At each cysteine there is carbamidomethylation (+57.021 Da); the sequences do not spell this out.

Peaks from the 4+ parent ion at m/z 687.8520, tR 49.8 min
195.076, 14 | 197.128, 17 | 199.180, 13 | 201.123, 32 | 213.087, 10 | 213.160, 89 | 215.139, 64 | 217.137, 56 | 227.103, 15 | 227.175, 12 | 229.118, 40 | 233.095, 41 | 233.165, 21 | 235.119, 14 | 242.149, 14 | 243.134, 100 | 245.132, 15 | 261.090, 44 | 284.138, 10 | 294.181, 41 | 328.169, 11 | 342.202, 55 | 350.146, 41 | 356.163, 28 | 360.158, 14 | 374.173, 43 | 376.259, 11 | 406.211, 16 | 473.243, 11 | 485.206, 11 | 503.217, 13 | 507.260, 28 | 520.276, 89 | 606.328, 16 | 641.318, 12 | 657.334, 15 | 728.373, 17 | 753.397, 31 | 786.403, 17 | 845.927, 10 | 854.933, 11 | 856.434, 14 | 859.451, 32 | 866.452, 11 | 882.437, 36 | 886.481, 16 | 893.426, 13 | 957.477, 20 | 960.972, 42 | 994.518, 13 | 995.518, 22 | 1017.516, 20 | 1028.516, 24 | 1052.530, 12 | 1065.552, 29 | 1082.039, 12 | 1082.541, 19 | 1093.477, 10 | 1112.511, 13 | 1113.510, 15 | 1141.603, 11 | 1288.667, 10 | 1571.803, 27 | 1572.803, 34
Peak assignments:
mz,ion
213.160,b2+
294.181,y2+
342.202,b3+
350.146,int. PDH
356.163,int. EMI-H2O
360.158,int. VEM
374.173,int. EMI
473.243,b4+
503.217,int. EMIE
520.276,y4+
657.334,y5+
728.373,y6+
786.403,y13++
845.927,y14-H2O++
854.933,y14++
856.434,y7+
957.477,y8+
960.972,y16++
1017.516,y17++
1028.516,y9+
1082.039,y18++
1082.541,y18++ isotope
1141.603,y10+
1288.667,y11+
1571.803,y13+
1572.803,y13+ isotope
Match: IVEMIEIPDHPWFLATQAHPEFK (very strong)
Mods: none | Formula: C130H190N30O34S | Calculated monoisotopic mass: 2747.3781 Da | Bonds covered: 17 of 22 | Residues the ladder does not order: I1-V2, P8-D9, P11-W12, P20-E21, F22-K23
Looks chimeric with: SMVGHLLGAAGAIEFVTCVK (3+, m/z 687.36): y3+ 406.211, y4+ 507.260, y5+ 606.328, y6+ 753.397, b9+ 866.452, y7+ 882.437, b11+ 994.518, y8+ 995.518, b12+ 1065.552

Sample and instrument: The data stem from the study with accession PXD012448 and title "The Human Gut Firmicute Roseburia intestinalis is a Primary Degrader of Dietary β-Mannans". Sample from Roseburia intestinalis L1-82. Experimental condition: strain: L1-82; genome: PRJNA30005; medium: YCFA with 0.5% glucose; time: mid-exponential phase. The protein sample was treated with trypsin for digestion. How were the spectra acquired? On Q Exactive, using HCD.